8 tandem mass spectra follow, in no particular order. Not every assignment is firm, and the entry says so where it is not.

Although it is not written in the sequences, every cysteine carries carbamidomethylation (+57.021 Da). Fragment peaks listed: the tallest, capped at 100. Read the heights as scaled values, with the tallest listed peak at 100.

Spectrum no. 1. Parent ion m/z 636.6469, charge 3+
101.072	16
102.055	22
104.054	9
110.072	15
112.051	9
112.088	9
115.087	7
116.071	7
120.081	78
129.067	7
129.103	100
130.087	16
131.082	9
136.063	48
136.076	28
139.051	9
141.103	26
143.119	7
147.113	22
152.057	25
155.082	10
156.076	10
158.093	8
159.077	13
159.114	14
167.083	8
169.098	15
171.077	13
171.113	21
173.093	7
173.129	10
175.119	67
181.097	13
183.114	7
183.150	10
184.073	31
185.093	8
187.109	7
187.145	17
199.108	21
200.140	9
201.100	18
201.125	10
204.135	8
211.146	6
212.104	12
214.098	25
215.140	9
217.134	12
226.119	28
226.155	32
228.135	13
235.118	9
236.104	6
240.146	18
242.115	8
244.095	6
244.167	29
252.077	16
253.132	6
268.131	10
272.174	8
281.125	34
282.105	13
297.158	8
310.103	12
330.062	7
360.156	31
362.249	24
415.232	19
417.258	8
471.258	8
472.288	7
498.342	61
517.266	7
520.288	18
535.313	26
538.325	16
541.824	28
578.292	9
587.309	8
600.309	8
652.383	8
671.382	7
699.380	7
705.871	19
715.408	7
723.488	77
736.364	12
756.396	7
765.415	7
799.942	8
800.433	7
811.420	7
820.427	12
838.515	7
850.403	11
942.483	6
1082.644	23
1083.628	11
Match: S[+79.9663]NPTSASTPFDPKPLIR 95%
Molecular formula: C81H131N22O29P | Theoretical neutral mass: 1906.9190 Da | Error: -0.1 ppm
Assigned peaks:
* 112.088 = Imm-R-NH3
* 120.081 = Imm-F
* 158.093 = y1-NH3
* 175.119 = y1
* 184.073 = b2-H3PO4
* 281.125 = b3-H3PO4
* 360.156 = int. PFD
* 362.249 = y6++
* 498.342 = y4
* 541.824 = y9++
* 671.382 = y12++
* 723.488 = y6
* 765.415 = y14++
* 838.515 = y7
* 1082.644 = y9

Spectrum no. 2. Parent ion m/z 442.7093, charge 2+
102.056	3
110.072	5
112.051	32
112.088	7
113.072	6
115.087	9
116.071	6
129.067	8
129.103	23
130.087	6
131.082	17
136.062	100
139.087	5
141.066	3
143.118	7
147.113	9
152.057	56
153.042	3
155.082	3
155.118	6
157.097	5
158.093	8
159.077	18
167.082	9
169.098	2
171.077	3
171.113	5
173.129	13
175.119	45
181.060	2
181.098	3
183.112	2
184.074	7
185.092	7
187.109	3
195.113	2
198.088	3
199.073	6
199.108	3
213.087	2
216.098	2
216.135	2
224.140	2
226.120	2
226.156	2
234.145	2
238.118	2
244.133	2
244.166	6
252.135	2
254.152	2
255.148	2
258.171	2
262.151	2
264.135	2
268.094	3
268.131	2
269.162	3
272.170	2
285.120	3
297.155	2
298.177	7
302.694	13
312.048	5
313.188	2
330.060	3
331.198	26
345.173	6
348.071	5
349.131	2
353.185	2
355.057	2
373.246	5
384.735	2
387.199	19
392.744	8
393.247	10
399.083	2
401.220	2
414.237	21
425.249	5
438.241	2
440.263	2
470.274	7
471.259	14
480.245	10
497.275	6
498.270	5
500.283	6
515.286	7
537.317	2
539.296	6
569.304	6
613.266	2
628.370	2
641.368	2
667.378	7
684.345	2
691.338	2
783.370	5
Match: TGLTT[+79.9663]PSK 95%
Molecular formula: C34H62N9O16P | Theoretical neutral mass: 883.4052 Da | Error: -1.3 ppm
Assigned peaks:
* 129.103 = y1-H2O
* 130.087 = y1-NH3
* 131.082 = a2
* 141.066 = b2-H2O
* 147.113 = y1
* 159.077 = b2
* 216.135 = y2-H2O
* 234.145 = y2
* 244.166 = a3
* 254.152 = b3-H2O
* 313.188 = y3-H2O
* 331.198 = y3
* 414.237 = y4-H3PO4
* 515.286 = y5-H3PO4
* 613.266 = y5
* 628.370 = y6-H3PO4
* 783.370 = y7

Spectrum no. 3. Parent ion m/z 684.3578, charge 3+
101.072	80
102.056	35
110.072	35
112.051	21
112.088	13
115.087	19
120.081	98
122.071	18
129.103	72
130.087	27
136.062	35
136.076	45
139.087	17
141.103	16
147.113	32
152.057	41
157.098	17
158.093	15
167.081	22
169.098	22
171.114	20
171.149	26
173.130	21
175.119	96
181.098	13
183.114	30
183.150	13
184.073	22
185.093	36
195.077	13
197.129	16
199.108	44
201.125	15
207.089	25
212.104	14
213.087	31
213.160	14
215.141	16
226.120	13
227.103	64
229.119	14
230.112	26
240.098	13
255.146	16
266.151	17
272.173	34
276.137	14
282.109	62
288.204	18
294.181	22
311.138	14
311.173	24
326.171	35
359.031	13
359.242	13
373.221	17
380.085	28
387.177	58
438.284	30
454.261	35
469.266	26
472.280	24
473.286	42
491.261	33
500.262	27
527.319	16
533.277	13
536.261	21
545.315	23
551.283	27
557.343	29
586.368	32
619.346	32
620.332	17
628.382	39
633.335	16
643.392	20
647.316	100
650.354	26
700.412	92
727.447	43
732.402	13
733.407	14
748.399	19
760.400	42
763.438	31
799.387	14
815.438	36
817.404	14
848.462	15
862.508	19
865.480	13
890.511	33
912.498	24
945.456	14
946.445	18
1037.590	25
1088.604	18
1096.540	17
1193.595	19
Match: VVRT[+79.9663]PTTQPEVLVEQFK 98%
Molecular formula: C89H148N23O30P | Theoretical neutral mass: 2050.0500 Da | Error: +0.8 ppm
Assigned peaks:
* 101.072 = Imm-Q
* 102.056 = Imm-E
* 112.088 = Imm-R-NH3
* 120.081 = Imm-F
* 129.103 = y1-H2O
* 130.087 = y1-NH3
* 147.113 = y1
* 171.149 = a2
* 294.181 = y2
* 373.221 = y6-H2O++
* 438.284 = b4-H3PO4
* 533.277 = y4-H2O
* 536.261 = b4
* 551.283 = y4
* 650.354 = y5
* 763.438 = y6
* 817.404 = b7-H2O
* 862.508 = y7
* 945.456 = b8-H2O
* 946.445 = b8-NH3
* 1088.604 = y9

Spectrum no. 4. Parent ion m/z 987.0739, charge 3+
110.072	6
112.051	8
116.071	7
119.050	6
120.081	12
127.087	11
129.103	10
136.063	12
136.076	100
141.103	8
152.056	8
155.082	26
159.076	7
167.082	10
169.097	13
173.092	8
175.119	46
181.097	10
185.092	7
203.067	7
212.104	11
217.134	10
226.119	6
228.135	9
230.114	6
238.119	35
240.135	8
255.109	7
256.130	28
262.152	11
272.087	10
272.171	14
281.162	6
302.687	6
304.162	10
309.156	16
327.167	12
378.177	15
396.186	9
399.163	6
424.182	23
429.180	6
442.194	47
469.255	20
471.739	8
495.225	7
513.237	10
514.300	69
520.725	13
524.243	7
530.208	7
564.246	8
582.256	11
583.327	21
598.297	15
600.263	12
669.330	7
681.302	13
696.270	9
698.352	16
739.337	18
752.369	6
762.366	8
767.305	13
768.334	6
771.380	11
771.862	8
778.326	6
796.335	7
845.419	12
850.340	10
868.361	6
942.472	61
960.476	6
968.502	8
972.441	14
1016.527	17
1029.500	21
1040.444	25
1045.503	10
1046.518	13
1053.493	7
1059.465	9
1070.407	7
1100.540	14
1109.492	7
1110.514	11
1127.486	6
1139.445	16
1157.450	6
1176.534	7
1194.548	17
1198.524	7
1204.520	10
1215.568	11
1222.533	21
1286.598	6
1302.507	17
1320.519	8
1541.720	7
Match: RT[+79.9663]QTEATSDSYPGTADASPFDS[+79.9663]PLER 50%; RTQT[+79.9663]EATSDSYPGTADASPFDS[+79.9663]PLER 50%
The peaks do not settle the modification site.
Assigned peaks (best match):
* 120.081 = Imm-F
* 127.087 = int. PG-CO
* 136.076 = Imm-Y
* 155.082 = int. PG
* 159.076 = int. GT
* 167.082 = int. SP-H2O
* 173.092 = int. AT
* 175.119 = y1
* 185.092 = int. SP
* 203.067 = int. SD
* 212.104 = int. QT-H2O
* 230.114 = int. QT
* 238.119 = int. PGT-H2O
* 256.130 = int. PGT
* 304.162 = y2
* 327.167 = int. PGTA
* 442.194 = int. PGTAD
* 469.255 = b4-H3PO4
* 471.739 = y8-H3PO4++
* 514.300 = y4
* 520.725 = y8++
* 564.246 = y9++
* 583.327 = y5-H3PO4
* 598.297 = b5-H3PO4
* 669.330 = b6-H3PO4
* 681.302 = y5
* 696.270 = b5
* 698.352 = y6-H3PO4
* 739.337 = b14-H3PO4++
* 767.305 = b6
* 771.380 = y15-H3PO4++
* 778.326 = y6-H2O
* 796.335 = y6
* 845.419 = y7-H3PO4
* 850.340 = b7-H2O
* 868.361 = b7
* 942.472 = y8-H3PO4
* 972.441 = b9-H3PO4
* 1029.500 = y9-H3PO4
* 1040.444 = y8
* 1059.465 = b10-H3PO4
* 1070.407 = b9
* 1100.540 = y10-H3PO4
* 1127.486 = y9
* 1139.445 = b10-H2O
* 1157.450 = b10
* 1198.524 = y10
* 1215.568 = y11-H3PO4
* 1222.533 = b11-H3PO4
* 1286.598 = y12-H3PO4
* 1302.507 = b11-H2O
* 1320.519 = b11
* 1541.720 = y15-H3PO4

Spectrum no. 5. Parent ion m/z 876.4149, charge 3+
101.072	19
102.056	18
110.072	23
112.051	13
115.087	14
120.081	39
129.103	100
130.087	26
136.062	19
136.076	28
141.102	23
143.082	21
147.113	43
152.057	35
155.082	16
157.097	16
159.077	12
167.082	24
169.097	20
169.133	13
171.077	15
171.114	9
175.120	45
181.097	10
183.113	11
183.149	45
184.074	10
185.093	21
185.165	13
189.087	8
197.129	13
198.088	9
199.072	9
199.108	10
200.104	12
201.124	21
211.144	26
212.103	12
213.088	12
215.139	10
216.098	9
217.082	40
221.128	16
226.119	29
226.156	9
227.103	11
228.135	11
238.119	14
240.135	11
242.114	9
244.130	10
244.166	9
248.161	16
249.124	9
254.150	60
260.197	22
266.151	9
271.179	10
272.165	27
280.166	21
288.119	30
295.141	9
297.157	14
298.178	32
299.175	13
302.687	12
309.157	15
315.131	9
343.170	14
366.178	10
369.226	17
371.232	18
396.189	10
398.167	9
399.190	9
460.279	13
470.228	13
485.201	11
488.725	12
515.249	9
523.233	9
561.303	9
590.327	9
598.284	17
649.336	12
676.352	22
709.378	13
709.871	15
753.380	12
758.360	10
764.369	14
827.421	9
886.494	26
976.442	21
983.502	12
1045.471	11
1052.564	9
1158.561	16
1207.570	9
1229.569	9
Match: GTIVQGLNDTSTLAIS[+79.9663]PDDCQLTK 90%
Molecular formula: C106H180N29O44PS | Theoretical neutral mass: 2626.2197 Da | Error: +1.2 ppm
Assigned peaks:
* 101.072 = Imm-Q
* 129.103 = y1-H2O
* 130.087 = y1-NH3
* 147.113 = y1
* 159.077 = b2
* 244.166 = a3
* 248.161 = y2
* 254.150 = b3-H2O
* 272.165 = b3
* 371.232 = b4
* 488.725 = y8++
* 523.233 = y9-H3PO4++
* 649.336 = y5
* 764.369 = y6
* 976.442 = y8
* 1045.471 = y9-H3PO4
* 1158.561 = y10-H3PO4

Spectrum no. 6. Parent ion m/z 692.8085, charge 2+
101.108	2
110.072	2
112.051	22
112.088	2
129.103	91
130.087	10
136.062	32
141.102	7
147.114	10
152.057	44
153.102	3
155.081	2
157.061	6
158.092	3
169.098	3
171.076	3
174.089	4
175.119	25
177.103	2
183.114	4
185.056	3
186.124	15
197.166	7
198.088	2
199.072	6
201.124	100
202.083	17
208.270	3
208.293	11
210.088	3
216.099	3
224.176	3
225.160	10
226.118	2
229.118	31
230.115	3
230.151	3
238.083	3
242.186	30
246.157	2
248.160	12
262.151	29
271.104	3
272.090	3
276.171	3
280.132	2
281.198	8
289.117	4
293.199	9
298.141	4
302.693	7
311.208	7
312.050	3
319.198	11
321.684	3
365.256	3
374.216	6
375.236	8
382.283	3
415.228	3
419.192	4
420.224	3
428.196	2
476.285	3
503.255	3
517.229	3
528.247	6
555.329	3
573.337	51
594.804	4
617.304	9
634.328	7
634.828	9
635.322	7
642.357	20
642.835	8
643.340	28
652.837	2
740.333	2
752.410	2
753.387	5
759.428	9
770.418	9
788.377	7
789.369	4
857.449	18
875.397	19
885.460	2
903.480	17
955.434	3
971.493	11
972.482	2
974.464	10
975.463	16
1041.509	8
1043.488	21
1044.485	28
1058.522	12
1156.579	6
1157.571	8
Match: DLSNSQS[+79.9663]PTLSR 99%
Molecular formula: C52H90N17O25P | Theoretical neutral mass: 1383.6031 Da | Error: -0.5 ppm
Assigned peaks:
* 112.088 = Imm-R-NH3
* 158.092 = y1-NH3
* 175.119 = y1
* 201.124 = a2
* 229.118 = b2
* 262.151 = y2
* 271.104 = int. SNS-H2O
* 289.117 = int. SNS
* 298.141 = b3-H2O
* 321.684 = y6-H3PO4++
* 375.236 = y3
* 476.285 = y4
* 517.229 = b5
* 555.329 = y5-H2O
* 573.337 = y5
* 642.357 = y6-H3PO4
* 740.333 = y6
* 770.418 = y7-H3PO4
* 857.449 = y8-H3PO4
* 955.434 = y8
* 971.493 = y9-H3PO4
* 1058.522 = y10-H3PO4

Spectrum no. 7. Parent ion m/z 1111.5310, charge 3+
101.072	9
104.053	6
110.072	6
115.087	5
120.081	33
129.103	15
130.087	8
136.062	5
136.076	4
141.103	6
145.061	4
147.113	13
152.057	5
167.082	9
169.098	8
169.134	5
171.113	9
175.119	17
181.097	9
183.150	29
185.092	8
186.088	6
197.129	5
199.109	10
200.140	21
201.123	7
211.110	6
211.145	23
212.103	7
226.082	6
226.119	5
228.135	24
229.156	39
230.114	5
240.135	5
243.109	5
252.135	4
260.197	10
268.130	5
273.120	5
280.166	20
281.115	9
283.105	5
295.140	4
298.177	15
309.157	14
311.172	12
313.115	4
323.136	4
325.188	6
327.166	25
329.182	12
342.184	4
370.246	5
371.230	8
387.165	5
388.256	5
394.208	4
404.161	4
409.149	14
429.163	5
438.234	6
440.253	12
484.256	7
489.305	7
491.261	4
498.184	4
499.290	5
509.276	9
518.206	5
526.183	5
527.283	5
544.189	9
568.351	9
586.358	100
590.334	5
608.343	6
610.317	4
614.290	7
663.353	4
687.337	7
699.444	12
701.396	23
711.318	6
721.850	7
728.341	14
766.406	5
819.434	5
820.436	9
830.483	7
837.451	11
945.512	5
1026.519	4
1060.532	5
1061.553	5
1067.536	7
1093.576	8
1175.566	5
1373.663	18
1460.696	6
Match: NIT[+79.9663]PSLGTAPIMSGQNPLSPTDDDMLPTQLK 50%; NITPS[+79.9663]LGTAPIMSGQNPLSPTDDDMLPTQLK 15%; NITPSLGTAPIMSGQNPLS[+79.9663]PTDDDMLPTQLK 10%; NITPSLGT[+79.9663]APIMSGQNPLSPTDDDMLPTQLK 10%
The peaks do not settle the modification site.
Assigned peaks (best match):
* 101.072 = Imm-Q
* 104.053 = Imm-M
* 129.103 = y1-H2O
* 130.087 = y1-NH3
* 147.113 = y1
* 200.140 = a2
* 211.110 = b2-NH3
* 212.103 = int. GTA-H2O
* 228.135 = b2
* 230.114 = int. GTA
* 260.197 = y2
* 273.120 = int. SGQ
* 280.166 = int. PSL-H2O
* 298.177 = int. PSL
* 309.157 = int. PTQ-H2O
* 311.172 = b3-H3PO4
* 325.188 = int. NPL
* 327.166 = int. PTQ
* 342.184 = int. PIM
* 370.246 = y3-H2O
* 371.230 = y3-NH3
* 387.165 = int. SGQN
* 388.256 = y3
* 404.161 = int. MSGQ
* 409.149 = b3
* 429.163 = int. PTDD
* 440.253 = int. LPTQ
* 489.305 = y4
* 527.283 = int. PSLGTA
* 544.189 = int. PTDDD
* 568.351 = y5-H2O
* 586.358 = y5
* 608.343 = b6-H3PO4
* 687.337 = y12++
* 699.444 = y6
* 721.850 = y13-H2O++
* 766.406 = b8-H3PO4
* 830.483 = y7
* 837.451 = b9-H3PO4
* 945.512 = y8
* 1060.532 = y9
* 1175.566 = y10
* 1373.663 = y12
* 1460.696 = y13

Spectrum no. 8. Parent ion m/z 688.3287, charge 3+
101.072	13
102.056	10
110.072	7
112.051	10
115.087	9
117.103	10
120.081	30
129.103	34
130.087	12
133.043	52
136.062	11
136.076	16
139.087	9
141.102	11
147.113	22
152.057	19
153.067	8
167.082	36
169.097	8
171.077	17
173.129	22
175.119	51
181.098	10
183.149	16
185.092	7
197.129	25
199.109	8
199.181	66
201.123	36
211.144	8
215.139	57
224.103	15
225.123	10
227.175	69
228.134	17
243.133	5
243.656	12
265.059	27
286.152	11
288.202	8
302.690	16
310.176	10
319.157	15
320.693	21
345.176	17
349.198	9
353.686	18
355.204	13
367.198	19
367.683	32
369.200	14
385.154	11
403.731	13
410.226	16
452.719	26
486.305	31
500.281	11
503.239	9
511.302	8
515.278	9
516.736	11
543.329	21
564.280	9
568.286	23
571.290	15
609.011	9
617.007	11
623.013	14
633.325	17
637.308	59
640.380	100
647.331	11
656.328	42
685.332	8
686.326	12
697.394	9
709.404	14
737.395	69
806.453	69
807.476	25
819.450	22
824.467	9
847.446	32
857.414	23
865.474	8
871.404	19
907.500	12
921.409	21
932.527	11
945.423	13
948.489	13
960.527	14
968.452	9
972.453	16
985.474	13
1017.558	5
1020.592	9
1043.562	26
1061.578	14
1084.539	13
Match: REGPQS[+79.9663]PLLTPS[+79.9663]PGPLTR 99%
Molecular formula: C83H141N25O32P2 | Theoretical neutral mass: 2061.9650 Da | Error: -0.3 ppm
Assigned peaks:
* 101.072 = Imm-Q
* 102.056 = Imm-E
* 175.119 = y1
* 243.656 = y4++
* 286.152 = b2
* 319.157 = b6-H3PO4++
* 320.693 = y6++
* 355.204 = y7-H3PO4++
* 367.683 = b7-H3PO4++
* 403.731 = y8-H3PO4++
* 452.719 = y8++
* 486.305 = y4
* 503.239 = y9++
* 543.329 = y5
* 568.286 = b5
* 637.308 = b6-H3PO4
* 640.380 = y6
* 709.404 = y7-H3PO4
* 806.453 = y8-H3PO4
* 847.446 = b8-H3PO4
* 907.500 = y9-H3PO4
* 945.423 = b8
* 960.527 = b9-H3PO4
* 1020.592 = y10-H3PO4
* 1061.578 = b10-H3PO4

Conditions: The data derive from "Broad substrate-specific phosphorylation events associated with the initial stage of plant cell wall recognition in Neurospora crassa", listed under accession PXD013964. Sample species: Neurospora crassa. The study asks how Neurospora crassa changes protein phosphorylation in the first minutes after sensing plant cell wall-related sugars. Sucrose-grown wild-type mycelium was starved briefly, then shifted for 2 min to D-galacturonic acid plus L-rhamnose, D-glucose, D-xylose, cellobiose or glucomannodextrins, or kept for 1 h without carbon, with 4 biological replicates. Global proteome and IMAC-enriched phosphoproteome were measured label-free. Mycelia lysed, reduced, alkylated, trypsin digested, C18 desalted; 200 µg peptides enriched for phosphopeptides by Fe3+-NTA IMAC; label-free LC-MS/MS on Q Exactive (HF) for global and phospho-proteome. The protein sample was treated with trypsin for digestion.